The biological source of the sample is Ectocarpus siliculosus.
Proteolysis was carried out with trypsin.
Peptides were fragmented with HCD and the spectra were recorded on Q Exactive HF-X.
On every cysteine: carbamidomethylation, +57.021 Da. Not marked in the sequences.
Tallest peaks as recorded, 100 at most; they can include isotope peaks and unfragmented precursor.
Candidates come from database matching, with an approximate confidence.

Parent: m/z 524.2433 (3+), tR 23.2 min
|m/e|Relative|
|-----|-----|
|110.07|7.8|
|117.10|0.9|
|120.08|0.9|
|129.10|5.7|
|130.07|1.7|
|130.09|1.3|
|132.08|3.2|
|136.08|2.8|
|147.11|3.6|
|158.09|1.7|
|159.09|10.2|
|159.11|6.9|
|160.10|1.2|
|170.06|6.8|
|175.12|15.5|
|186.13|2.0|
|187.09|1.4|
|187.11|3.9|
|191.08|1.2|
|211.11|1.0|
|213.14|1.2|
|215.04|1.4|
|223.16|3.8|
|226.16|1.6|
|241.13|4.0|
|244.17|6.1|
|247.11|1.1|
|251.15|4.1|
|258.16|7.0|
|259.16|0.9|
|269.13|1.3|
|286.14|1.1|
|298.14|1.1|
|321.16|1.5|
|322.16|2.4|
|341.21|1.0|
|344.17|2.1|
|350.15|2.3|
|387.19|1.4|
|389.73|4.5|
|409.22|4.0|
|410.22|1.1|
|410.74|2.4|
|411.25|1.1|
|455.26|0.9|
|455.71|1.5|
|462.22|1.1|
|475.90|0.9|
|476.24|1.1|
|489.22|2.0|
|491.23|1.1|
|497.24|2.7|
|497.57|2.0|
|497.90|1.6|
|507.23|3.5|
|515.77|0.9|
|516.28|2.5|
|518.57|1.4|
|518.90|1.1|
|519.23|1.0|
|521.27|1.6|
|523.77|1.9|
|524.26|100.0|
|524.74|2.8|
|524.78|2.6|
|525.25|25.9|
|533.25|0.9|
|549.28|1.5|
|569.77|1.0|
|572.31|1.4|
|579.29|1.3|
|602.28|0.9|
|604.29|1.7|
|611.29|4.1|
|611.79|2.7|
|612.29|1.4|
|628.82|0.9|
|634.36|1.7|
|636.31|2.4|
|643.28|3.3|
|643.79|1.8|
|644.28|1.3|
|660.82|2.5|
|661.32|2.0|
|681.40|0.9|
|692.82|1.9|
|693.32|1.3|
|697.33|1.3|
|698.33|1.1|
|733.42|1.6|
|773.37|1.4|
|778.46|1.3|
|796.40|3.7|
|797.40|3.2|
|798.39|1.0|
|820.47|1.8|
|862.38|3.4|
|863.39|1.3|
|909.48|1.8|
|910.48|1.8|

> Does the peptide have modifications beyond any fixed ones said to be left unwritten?
Yes, the peptide bears oxidation on M3 and oxidation on M11.

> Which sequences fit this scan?
1) WVM(ox)VEHHSSAM(ox)PK (confidence 99%)

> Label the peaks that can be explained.
147.11 (y(1)); 244.17 (y(2)); 549.28 (y(5)); 636.31 (y(6)); 773.37 (y(7)); 387.19 (y(7)^2); 455.71 (y(8)^2); 569.77 (y(10)^2); 643.28 (y(11)^2); 692.82 (y(12)^2); 462.22 (y(12)^3); 129.10 (y(1)-H2O); 130.09 (y(1)-NH3); 226.16 (y(2)-H2O); 572.31 (y(6)-CH4SO); 611.29 (y(11)-CH4SO^2); 660.82 (y(12)-CH4SO^2); 258.16 (a(2)); 518.57 (p-NH3^3); 110.07 (imm H); 159.09 (imm W); 160.10 (imm W+i); 259.16 (a(2)+i); 518.90 (p-NH3^3+i); 519.23 (p-NH3^3+2i); 611.79 (y(11)-CH4SO^2+i); 612.29 (y(11)-CH4SO^2+2i); 643.79 (y(11)^2+i); 644.28 (y(11)^2+2i); 661.32 (y(12)-CH4SO^2+i); 693.32 (y(12)^2+i)